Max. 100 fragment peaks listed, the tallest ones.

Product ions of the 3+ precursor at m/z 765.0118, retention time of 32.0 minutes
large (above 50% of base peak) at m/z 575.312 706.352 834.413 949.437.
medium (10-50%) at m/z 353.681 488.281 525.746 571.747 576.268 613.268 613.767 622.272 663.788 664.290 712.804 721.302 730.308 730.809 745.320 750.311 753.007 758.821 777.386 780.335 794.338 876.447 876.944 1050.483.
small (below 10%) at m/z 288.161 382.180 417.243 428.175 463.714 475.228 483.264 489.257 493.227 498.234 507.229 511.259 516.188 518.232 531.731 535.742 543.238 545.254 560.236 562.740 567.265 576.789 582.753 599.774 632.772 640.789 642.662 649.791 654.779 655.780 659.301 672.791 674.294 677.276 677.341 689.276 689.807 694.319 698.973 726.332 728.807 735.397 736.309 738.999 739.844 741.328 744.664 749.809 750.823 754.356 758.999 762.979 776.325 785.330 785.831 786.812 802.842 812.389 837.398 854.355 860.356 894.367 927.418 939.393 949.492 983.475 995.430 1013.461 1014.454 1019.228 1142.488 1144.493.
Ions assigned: 288.161 (y5^2) | 353.681 (y6^2) | 417.243 (y3) | 463.714 (b8^2) | 475.228 (y9^2) | 488.281 (y4) | 507.229 (b9^2) | 511.259 (b4) | 525.746 (y10^2) | 562.740 (b10-18^2) | 567.265 (y11-18^2) | 571.747 (b10^2) | 575.312 (y5) | 576.268 (y11^2) | 613.268 (b11-18^2) | 613.767 (b11-18^2+i) | 622.272 (b11^2) | 640.789 (y12^2) | 663.788 (b12-18^2) | 664.290 (b12-18^2+i) | 672.791 (b12^2) | 706.352 (y6) | 721.302 (b13-18^2) | 730.308 (b13^2) | 730.809 (b13^2+i) | 749.809 (b14-18^2) | 750.311 (b14-17^2) | 754.356 (b6) | 758.821 (b14^2) | 758.999 (p-18^3) | 777.386 (y7) | 785.330 (b15-18^2) | 785.831 (b15-17^2) | 794.338 (b15^2) | 834.413 (y8) | 894.367 (b17-18^2) | 949.437 (y9) | 995.430 (b9-18) | 1050.483 (y10) | 1142.488 (b10)
Peptide candidates:
1. YPLHWGGDSETTN[+0.9840]GAMSAELR, probability 0.99
Mods: deamidation on N13
Elemental formula: C98H145N27O35S
Precursor error: +0.8 ppm
Backbone bonds with an ion: 13 of 20
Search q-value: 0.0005
Measured neutral mass: 2292.014 Da
Stretches of unproven order: Y1-H4, W5-G6, G7-D8, E19-R21

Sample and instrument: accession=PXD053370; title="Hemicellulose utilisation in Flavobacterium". The sample under study is from Flavobacterium sp. F52. The sample: strain: DSM2064 (UW101); material: whole cells; medium: minimal A medium with xyloglucan. The digest was prepared with trypsin. Spectrometer: Orbitrap Fusion.